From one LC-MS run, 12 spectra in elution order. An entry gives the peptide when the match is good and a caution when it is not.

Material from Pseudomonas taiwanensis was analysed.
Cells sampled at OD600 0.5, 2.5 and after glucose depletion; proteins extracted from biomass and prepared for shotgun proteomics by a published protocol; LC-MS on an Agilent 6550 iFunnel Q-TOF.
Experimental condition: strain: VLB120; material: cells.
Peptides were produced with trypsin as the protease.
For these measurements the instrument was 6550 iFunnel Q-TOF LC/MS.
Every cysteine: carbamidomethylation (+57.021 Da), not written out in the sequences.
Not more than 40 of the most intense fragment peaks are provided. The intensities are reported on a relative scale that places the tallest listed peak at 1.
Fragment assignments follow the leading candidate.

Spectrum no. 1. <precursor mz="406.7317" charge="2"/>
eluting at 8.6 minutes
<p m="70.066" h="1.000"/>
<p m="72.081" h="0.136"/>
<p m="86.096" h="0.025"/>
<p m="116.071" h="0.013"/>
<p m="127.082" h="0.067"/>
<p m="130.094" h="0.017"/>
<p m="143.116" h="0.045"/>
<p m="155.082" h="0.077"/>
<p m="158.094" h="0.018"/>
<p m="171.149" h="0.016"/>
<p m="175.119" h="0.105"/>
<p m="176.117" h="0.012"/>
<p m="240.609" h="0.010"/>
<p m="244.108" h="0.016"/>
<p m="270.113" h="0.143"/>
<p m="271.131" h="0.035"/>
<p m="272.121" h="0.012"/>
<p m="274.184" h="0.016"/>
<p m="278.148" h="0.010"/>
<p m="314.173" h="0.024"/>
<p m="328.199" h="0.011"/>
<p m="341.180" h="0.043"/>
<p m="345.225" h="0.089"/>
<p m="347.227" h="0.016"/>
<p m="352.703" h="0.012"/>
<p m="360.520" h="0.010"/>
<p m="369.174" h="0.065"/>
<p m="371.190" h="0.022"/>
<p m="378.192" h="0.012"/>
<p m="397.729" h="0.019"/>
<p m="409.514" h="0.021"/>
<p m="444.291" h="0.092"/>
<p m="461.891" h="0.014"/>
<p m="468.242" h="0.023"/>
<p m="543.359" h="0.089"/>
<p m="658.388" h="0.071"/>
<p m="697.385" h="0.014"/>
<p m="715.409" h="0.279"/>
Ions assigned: 175.119 [y1 +R]; 274.184 [y2 +V]; 345.225 [y3 +A]; 444.291 [y4 +V]; 543.359 [y5 +V]; 658.388 [y6 +D]; 715.409 [y7 +G]; 155.082 [b2 +PG]; 270.113 [b3 +D]; 369.174 [b4 +V]; 468.242 [b5 +V]; 158.094 [y1-NH3]; 328.199 [y3-NH3]; 341.180 [a4]; 397.729 [prec-H2O^2]; 314.173 [int. DVV]; 371.190 [int. GDVV]; 70.066 [P immonium]; 72.081 [V immonium]
Matches:
- PGDVVAVR [0.99]
Precursor error: -7.8 ppm; Organism: Pseudomonas taiwanensis

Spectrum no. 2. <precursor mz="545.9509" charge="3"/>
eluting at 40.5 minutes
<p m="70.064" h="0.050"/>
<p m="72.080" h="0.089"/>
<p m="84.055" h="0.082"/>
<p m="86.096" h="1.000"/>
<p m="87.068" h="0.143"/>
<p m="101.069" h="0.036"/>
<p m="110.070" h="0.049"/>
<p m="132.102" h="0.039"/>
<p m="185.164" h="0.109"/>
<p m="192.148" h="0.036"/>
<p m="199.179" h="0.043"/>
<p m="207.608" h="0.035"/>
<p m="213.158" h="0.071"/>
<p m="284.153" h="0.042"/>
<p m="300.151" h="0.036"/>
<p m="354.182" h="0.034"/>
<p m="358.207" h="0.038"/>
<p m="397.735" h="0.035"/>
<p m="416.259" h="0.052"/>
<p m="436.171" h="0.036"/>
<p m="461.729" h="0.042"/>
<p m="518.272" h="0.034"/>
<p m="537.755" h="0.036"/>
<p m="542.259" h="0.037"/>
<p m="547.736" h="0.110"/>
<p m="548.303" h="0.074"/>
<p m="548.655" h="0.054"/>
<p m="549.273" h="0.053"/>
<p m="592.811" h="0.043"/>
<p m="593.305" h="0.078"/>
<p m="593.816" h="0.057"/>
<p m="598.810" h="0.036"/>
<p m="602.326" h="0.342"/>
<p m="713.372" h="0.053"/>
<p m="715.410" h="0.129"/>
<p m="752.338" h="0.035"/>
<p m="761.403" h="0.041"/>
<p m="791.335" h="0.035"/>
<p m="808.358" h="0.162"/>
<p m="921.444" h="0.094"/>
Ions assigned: 416.259 [y3 +QLR]; 602.326 [y5 +GE]; 715.410 [y6 +I]; 358.207 [y6^2]; 761.403 [y14^2]; 808.358 [b8]; 921.444 [b9 +I]; 791.335 [b8-NH3]; 86.096 [L/I immonium]; 110.070 [H immonium]
Matches:
- NN[+0.9840]AAHGIEIIGEQLR [0.65]
- N[+0.9840]NAAHGIEIIGEQLR [0.05]

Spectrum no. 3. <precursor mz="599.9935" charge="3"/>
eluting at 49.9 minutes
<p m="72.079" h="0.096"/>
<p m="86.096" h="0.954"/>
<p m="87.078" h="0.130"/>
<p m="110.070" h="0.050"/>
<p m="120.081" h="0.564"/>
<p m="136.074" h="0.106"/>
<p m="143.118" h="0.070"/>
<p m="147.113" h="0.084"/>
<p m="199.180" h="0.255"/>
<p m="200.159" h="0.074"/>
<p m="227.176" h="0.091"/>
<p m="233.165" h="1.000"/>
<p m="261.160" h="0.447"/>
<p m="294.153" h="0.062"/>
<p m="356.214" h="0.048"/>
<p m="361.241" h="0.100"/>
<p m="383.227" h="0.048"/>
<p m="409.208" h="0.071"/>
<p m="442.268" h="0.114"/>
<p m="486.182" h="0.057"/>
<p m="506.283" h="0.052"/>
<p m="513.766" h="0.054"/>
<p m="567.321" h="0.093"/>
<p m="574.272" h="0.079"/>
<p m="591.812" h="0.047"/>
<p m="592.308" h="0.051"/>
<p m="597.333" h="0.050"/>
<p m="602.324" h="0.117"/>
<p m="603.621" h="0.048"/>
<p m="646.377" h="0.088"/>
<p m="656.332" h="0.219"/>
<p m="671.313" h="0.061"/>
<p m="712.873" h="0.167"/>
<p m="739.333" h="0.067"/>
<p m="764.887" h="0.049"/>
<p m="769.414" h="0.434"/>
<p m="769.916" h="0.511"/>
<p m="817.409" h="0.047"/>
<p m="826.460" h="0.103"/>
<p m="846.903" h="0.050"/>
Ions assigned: 147.113 [y1 +K]; 361.241 [y3 +TL]; 646.377 [y6 +AVD]; 513.766 [y9^2 +HQN[+0.9840]]; 591.812 [y11^2 +GV]; 656.332 [y12^2 +E]; 712.873 [y13^2 +L]; 769.414 [y14^2 +L]; 261.160 [b2 +FL]; 233.165 [a2]; 199.180 [int. LL-CO]; 227.176 [int. LL]; 72.079 [V immonium]; 86.096 [L/I immonium]; 110.070 [H immonium]; 120.081 [F immonium]; 592.308 [y11^2 M+1]; 769.916 [y14^2 M+1]
Matches:
- FLLLEGVHQN[+0.9840]AVDTLK [0.85]
- FLLLEGVHQ[+0.9840]NAVDTLK [0.10]
Precursor error: -4.8 ppm; Organism: Pseudomonas taiwanensis

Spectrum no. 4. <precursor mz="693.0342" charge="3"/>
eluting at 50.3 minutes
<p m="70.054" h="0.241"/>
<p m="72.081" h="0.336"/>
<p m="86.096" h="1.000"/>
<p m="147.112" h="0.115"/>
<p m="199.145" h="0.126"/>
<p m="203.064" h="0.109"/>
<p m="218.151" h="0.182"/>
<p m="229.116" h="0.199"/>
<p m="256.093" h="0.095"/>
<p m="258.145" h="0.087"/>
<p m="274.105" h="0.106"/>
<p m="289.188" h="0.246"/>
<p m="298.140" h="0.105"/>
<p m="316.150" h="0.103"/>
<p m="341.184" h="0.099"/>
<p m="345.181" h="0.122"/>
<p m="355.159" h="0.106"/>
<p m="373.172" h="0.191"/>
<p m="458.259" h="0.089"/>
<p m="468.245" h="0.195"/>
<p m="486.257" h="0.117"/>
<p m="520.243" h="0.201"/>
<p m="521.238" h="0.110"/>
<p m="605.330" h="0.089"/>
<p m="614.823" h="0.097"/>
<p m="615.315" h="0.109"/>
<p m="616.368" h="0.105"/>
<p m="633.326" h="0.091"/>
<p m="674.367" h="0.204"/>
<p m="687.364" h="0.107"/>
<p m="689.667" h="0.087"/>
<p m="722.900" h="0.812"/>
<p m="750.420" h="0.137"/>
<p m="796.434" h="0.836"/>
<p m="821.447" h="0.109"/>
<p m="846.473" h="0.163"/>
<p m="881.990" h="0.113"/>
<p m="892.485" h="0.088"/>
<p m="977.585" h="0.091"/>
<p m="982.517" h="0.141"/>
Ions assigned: 147.112 [y1 +K]; 218.151 [y2 +A]; 289.188 [y3 +A]; 977.585 [y9]; 674.367 [y14^2]; 722.900 [y15^2 +P]; 796.434 [y16^2 +F]; 982.517 [y20^2]; 229.116 [b2 +LN[+0.9840]]; 316.150 [b3 +S]; 486.257 [b5 +AV]; 633.326 [b6 +F]; 750.420 [y7-NH3]; 298.140 [b3-H2O]; 468.245 [b5-H2O]; 615.315 [b6-H2O]; 458.259 [a5]; 605.330 [a6]; 687.364 [prec-NH3^3]; 256.093 [int. N[+0.9840]SA-H2O]; 258.145 [int. SAV]; 274.105 [int. N[+0.9840]SA]; 373.172 [int. N[+0.9840]SAV]; 72.081 [V immonium]; 86.096 [L/I immonium]
Matches:
- LN[+0.9840]SAVFPGAQGGPLEHVIAAK [0.99]
Precursor error: -9.4 ppm; Organism: Pseudomonas taiwanensis

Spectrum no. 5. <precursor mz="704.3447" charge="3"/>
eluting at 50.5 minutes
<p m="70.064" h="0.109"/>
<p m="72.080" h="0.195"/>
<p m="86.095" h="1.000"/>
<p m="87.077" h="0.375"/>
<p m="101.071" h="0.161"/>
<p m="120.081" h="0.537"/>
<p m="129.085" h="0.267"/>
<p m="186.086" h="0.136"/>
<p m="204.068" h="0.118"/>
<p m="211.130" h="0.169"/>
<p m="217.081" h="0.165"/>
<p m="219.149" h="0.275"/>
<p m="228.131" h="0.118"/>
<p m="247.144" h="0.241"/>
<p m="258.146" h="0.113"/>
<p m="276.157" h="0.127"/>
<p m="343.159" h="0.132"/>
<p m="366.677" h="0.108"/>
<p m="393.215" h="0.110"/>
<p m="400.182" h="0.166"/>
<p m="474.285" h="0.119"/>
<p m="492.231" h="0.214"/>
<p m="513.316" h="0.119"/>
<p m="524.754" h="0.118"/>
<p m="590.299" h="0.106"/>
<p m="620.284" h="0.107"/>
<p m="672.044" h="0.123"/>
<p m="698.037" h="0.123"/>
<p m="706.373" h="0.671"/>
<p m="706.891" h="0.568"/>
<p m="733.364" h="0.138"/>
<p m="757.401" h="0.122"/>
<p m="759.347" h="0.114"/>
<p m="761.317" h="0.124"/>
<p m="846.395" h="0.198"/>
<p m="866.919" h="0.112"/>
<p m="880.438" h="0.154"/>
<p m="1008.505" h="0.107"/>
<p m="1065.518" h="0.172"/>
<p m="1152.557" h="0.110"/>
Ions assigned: 276.157 [y2 +EK]; 492.231 [y4 +TD]; 620.284 [y5 +Q]; 733.364 [y6 +L]; 880.438 [y7 +F]; 1008.505 [y8 +Q]; 1065.518 [y9 +G]; 1152.557 [y10 +S]; 247.144 [b2 +VF]; 846.395 [b8]; 258.146 [y2-H2O]; 524.754 [y9-NH3^2]; 219.149 [a2]; 186.086 [int. GQ]; 217.081 [int. TD]; 400.182 [int. N[+0.9840]GIN]; 72.080 [V immonium]; 86.095 [L/I immonium]; 101.071 [Q immonium]; 120.081 [F immonium]
Matches:
- VFAEN[+0.9840]GINISGQFLQTDEK [0.70]
- VFAENGIN[+0.9840]ISGQFLQTDEK [0.20]
Organism: Pseudomonas taiwanensis

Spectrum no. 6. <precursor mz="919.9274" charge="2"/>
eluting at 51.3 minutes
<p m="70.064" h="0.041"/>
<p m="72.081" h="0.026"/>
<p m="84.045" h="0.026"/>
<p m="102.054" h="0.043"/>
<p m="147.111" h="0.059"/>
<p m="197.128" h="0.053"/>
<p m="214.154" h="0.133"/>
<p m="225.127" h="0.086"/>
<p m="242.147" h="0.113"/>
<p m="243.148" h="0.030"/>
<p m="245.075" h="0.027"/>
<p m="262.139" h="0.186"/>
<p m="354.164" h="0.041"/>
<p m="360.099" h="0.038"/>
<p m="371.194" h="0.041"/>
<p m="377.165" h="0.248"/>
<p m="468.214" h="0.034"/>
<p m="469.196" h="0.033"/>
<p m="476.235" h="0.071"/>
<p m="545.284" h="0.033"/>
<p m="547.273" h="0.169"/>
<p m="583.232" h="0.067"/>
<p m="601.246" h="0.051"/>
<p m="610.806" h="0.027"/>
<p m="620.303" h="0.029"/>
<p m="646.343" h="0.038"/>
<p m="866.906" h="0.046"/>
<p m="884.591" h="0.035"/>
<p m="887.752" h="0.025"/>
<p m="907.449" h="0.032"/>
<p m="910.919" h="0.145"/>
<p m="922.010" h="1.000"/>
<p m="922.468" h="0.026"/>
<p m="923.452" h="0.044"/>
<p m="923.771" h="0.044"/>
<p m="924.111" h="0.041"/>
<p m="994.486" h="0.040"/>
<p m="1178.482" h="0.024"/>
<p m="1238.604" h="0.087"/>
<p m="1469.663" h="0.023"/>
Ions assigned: 147.111 [y1 +K]; 262.139 [y2 +D]; 377.165 [y3 +N[+0.9840]]; 476.235 [y4 +V]; 547.273 [y5 +A]; 646.343 [y6 +V]; 907.449 [y8 +NF]; 994.486 [y9 +S]; 1238.604 [y11 +PF]; 242.147 [b2 +QL]; 371.194 [b3 +E]; 601.246 [b5 +DD]; 610.806 [y11-H2O^2]; 225.127 [b2-NH3]; 354.164 [b3-NH3]; 468.214 [b4-H2O]; 469.196 [b4-NH3]; 583.232 [b5-H2O]; 214.154 [a2]; 910.919 [prec-H2O^2]; 245.075 [int. ED]; 70.064 [P immonium]; 72.081 [V immonium]; 84.045 [E-H2O immonium]; 102.054 [E immonium]
Matches:
- QLEDDPFSNFVAVN[+0.9840]DK [0.99]
Precursor error: +1.8 ppm; Organism: Pseudomonas taiwanensis

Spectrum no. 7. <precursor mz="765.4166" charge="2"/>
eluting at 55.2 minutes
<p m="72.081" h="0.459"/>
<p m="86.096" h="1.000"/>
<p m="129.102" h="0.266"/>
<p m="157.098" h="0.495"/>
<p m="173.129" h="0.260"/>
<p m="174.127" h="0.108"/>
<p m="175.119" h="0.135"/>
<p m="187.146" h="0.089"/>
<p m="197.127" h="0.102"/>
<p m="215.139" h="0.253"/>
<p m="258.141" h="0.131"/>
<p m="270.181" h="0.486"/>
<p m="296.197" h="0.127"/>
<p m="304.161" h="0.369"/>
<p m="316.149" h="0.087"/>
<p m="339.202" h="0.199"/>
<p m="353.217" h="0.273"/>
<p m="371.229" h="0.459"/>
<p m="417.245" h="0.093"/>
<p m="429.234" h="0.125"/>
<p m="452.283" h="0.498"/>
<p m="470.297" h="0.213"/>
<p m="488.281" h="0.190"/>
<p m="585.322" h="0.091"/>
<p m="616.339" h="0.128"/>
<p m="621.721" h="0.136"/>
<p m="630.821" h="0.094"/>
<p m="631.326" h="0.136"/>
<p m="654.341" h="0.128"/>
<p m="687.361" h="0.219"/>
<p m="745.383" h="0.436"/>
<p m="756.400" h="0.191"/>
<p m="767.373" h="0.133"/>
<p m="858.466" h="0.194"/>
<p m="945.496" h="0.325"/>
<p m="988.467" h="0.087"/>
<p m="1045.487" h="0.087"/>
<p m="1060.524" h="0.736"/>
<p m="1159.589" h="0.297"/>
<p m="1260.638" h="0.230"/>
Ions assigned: 175.119 [y1 +R]; 304.161 [y2 +E]; 417.245 [y3 +I]; 488.281 [y4 +A]; 616.339 [y5 +Q]; 745.383 [y6 +E]; 858.466 [y7 +I]; 945.496 [y8 +S]; 1060.524 [y9 +D]; 1159.589 [y10 +V]; 1260.638 [y11 +T]; 630.821 [y11^2]; 687.361 [y12^2 +L]; 157.098 [b2 +GV]; 270.181 [b3 +L]; 371.229 [b4 +T]; 470.297 [b5 +V]; 585.322 [b6 +D]; 353.217 [b4-H2O]; 452.283 [b5-H2O]; 654.341 [b7-H2O]; 129.102 [a2]; 756.400 [prec-H2O^2]; 187.146 [int. LT-CO]; 197.127 [int. LT-H2O]; 215.139 [int. LT]; 316.149 [int. TVD]; 429.234 [int. LTVD]; 72.081 [V immonium]; 86.096 [L/I immonium]; 631.326 [y11^2 M+1]
Matches:
- GVLTVDSIEQAIER [0.90]
Precursor error: +5.9 ppm; Organism: Pseudomonas taiwanensis

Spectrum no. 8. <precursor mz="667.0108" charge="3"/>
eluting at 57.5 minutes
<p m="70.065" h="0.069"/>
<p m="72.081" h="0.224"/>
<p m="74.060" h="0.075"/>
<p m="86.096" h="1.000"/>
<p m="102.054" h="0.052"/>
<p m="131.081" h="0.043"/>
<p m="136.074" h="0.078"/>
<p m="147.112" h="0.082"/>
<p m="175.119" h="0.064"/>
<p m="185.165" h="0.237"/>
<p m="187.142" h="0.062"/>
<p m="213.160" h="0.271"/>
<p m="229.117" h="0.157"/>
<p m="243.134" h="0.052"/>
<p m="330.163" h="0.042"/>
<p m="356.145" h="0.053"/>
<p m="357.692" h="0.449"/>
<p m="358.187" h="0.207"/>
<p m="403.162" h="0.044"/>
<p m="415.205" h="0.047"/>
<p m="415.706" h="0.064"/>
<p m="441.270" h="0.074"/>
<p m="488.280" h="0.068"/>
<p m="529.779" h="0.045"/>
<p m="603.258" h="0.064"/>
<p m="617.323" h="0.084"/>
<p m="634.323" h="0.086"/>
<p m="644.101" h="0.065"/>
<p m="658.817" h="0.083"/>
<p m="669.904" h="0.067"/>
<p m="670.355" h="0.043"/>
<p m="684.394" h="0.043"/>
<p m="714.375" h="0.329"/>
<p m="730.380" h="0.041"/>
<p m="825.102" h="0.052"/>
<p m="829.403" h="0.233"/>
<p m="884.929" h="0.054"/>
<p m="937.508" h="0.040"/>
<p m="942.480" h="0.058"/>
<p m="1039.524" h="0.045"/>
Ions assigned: 175.119 [y1 +R]; 488.280 [y4 +EAI]; 617.323 [y5 +E]; 714.375 [y6 +P]; 357.692 [y6^2]; 829.403 [y7 +D]; 415.205 [y7^2]; 942.480 [y8 +L]; 658.817 [y12^2]; 213.160 [b2 +LV]; 441.270 [b4 +ID]; 884.929 [y16-H2O^2]; 1039.524 [b10-H2O]; 185.165 [a2]; 229.117 [int. ID]; 243.134 [int. LE]; 330.163 [int. TLD]; 356.145 [int. PEE]; 70.065 [P immonium]; 72.081 [V immonium]; 74.060 [T immonium]; 86.096 [L/I immonium]; 102.054 [E immonium]
Matches:
- LVIDLETN[+0.9840]GTLDPEEAIR [0.90]
Precursor error: -2.6 ppm; Organism: Pseudomonas taiwanensis

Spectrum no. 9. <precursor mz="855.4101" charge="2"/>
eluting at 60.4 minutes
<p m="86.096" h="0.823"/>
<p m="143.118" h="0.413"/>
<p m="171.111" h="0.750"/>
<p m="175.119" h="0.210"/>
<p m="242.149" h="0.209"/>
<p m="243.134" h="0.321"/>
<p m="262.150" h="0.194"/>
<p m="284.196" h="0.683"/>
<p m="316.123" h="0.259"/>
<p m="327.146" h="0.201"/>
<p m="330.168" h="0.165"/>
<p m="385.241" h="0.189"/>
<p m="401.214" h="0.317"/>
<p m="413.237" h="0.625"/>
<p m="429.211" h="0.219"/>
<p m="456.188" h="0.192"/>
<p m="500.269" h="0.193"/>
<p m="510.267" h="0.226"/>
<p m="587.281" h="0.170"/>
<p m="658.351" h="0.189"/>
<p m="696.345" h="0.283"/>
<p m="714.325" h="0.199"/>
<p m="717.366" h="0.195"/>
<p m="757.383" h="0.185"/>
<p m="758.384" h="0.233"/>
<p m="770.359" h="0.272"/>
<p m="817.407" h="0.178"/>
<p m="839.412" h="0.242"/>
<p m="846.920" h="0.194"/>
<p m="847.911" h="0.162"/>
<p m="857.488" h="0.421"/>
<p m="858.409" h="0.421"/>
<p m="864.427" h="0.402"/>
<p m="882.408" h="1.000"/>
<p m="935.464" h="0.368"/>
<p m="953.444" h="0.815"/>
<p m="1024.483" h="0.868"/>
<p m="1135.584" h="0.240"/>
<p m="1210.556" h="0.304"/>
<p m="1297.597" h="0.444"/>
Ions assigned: 175.119 [y1 +R]; 262.150 [y2 +S]; 510.267 [y4 +FT]; 696.345 [y5 +W]; 882.408 [y7 +GE]; 953.444 [y8 +A]; 1024.483 [y9 +A]; 1210.556 [y10 +W]; 1297.597 [y11 +S]; 770.359 [y13^2 +LE]; 171.111 [b2 +AV]; 284.196 [b3 +L]; 413.237 [b4 +E]; 500.269 [b5 +S]; 757.383 [b7 +WA]; 143.118 [a2]; 385.241 [a4]; 243.134 [int. LE]; 86.096 [L/I immonium]
Matches:
- AVLESWAAGEWFTSR [0.99]
Precursor error: -8.9 ppm; Organism: Pseudomonas taiwanensis

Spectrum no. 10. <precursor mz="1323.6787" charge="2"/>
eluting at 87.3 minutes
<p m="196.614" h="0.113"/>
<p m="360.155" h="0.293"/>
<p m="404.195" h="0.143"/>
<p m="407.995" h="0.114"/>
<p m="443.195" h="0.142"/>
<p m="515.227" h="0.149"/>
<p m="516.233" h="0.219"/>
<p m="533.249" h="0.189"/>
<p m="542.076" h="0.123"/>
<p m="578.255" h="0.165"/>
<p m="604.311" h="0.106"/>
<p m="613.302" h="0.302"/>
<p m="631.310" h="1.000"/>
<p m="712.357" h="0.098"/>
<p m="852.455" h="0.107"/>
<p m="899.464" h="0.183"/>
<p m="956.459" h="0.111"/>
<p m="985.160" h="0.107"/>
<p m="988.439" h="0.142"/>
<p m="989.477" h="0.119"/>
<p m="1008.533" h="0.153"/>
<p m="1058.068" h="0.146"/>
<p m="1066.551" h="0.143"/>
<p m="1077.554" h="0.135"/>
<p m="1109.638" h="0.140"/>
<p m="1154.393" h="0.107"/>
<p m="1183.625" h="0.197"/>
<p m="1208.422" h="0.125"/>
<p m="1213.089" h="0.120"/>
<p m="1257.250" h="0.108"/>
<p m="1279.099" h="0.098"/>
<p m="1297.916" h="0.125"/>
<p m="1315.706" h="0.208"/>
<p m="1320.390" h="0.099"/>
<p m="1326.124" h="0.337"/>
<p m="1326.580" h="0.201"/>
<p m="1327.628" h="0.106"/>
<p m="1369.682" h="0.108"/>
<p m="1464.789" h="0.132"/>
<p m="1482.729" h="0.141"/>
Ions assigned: no assignments
Matches: unidentified

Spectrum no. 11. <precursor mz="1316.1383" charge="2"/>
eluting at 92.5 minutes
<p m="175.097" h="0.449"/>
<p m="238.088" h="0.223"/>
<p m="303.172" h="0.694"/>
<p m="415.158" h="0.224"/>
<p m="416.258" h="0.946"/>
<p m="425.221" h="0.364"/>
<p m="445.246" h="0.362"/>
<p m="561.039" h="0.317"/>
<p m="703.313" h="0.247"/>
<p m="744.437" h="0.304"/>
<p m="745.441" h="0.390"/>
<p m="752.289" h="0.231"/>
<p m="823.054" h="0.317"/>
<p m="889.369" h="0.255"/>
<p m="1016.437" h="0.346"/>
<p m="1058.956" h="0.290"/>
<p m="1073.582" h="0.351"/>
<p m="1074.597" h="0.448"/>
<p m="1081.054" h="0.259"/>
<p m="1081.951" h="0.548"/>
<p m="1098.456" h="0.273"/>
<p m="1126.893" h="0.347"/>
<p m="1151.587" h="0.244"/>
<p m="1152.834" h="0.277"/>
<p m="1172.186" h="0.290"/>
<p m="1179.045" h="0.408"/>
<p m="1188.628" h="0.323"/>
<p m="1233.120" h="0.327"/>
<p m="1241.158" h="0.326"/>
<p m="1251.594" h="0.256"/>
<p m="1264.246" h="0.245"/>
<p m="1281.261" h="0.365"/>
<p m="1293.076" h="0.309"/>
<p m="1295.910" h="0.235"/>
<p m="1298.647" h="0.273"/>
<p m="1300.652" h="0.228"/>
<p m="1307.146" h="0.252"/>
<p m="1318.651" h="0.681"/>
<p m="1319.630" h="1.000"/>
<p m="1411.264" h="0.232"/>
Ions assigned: 303.172 [y2 +QR]; 416.258 [y3 +L]; 744.437 [y6 +TNI]; 1073.582 [y9 +SEI]; 415.158 [b4]; 1016.437 [b10]; 1307.146 [prec-H2O^2]
Matches:
- NANDGN[+0.9840]SITQTAEGALSEITNILQR [0.50]
- NANDGNSITQ[+0.9840]TAEGALSEITNILQR [0.05]

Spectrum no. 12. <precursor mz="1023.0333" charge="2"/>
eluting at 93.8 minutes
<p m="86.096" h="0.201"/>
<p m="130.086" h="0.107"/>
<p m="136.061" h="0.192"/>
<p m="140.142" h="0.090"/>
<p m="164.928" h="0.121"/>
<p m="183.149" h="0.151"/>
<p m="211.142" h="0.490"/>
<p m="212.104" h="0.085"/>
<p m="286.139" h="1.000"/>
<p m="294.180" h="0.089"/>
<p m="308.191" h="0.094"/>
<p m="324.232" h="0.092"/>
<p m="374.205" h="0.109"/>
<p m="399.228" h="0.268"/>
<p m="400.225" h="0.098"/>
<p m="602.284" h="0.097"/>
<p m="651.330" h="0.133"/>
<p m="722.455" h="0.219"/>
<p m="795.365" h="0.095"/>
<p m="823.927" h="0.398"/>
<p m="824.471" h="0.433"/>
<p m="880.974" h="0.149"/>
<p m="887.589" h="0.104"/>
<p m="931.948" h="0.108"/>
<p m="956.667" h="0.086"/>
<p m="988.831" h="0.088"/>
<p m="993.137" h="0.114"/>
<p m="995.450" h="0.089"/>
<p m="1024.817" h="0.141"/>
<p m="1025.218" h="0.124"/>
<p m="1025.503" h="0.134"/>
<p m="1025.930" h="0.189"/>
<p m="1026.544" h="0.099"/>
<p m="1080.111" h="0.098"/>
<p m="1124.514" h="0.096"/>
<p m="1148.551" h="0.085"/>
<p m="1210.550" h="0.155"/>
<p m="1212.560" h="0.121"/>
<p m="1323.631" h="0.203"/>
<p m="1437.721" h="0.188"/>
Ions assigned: 294.180 [y2 +FK]; 651.330 [y5 +DEL]; 1210.550 [y10]; 1323.631 [y11 +L]; 823.927 [y14^2 +PII]; 286.139 [b3 +N[+0.9840]GL]; 399.228 [b4 +L]; 722.455 [b7 +PII]; 130.086 [y1-NH3]; 183.149 [int. LP-CO]; 211.142 [int. LP]; 86.096 [L/I immonium]
Matches:
- N[+0.9840]GLLPIILSDEEVDELFK [0.85]
Precursor error: -4.7 ppm; Organism: Pseudomonas taiwanensis